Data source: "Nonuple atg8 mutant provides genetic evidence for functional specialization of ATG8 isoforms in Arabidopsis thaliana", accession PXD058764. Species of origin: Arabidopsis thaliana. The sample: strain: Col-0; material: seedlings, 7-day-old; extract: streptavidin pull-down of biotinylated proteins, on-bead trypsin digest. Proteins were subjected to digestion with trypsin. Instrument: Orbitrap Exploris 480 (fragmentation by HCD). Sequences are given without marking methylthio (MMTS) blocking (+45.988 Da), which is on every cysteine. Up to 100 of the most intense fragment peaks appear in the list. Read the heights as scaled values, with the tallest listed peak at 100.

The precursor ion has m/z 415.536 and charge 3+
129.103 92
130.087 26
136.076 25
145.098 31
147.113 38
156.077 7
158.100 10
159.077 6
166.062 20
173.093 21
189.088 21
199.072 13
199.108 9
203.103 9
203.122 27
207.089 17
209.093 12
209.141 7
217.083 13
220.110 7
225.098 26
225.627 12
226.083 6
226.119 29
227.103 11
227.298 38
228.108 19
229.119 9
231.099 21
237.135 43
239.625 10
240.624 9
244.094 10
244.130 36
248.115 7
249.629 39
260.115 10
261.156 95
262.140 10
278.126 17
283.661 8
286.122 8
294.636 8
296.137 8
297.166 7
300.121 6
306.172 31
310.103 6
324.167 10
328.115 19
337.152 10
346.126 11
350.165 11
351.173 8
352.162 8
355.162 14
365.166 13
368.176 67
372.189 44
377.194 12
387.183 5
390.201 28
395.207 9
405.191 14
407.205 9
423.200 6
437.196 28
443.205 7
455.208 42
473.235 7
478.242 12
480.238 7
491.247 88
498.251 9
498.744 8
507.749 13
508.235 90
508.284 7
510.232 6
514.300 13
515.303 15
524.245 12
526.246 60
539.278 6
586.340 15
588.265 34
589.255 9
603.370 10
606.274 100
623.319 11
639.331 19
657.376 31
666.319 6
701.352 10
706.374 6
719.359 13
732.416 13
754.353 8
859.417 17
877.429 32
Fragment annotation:
m/z 147.113: y1+ +K
m/z 261.156: y2+ +N
m/z 390.201: y3+ +E
m/z 491.247: y4+ +T
m/z 606.274: y5+ +D
m/z 719.359: y6+ +L
m/z 877.429: y8+ +SA
m/z 507.749: y9++ +H
m/z 368.176: b3+ +MVH
m/z 455.208: b4+ +S
m/z 228.108: b4++
m/z 526.246: b5+ +A
m/z 639.331: b6+ +L
m/z 754.353: b7+ +D
m/z 129.103: y1-H2O+
m/z 130.087: y1-NH3+
m/z 244.130: y2-NH3+
m/z 372.189: y3-H2O+
m/z 473.235: y4-H2O+
m/z 588.265: y5-H2O+
m/z 294.636: y5-H2O++
m/z 701.352: y6-H2O+
m/z 859.417: y8-H2O+
m/z 498.744: y9-H2O++
m/z 350.165: b3-H2O+
m/z 437.196: b4-H2O+
m/z 508.235: b5-H2O+
m/z 203.122: a2+
m/z 498.251: a5+
m/z 159.077: int. SA
m/z 189.088: int. DT-CO
m/z 199.072: int. DT-H2O
m/z 203.103: int. TE-CO
m/z 207.089: int. HS-H2O
m/z 209.141: int. VH-CO
m/z 217.083: int. DT
m/z 225.098: int. HS
m/z 226.083: int. EN-H2O
m/z 229.119: int. LD
m/z 231.099: int. TE
m/z 237.135: int. VH
m/z 244.094: int. EN
m/z 278.126: int. HSA-H2O
m/z 296.137: int. HSA
m/z 324.167: int. VHS
m/z 328.115: int. DTE-H2O
m/z 346.126: int. DTE
m/z 395.207: int. VHSA
Match: MVHSALDTENK
ID confidence: 99%
Runners-up: none close
Modified residues: none | Formula: C51H85N15O19S | Theoretical neutral mass: 1243.5867 Da | Explained intensity: 67% | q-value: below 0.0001 | Protein's organism: Arabidopsis thaliana | Precursor neutral mass: 1243.586 Da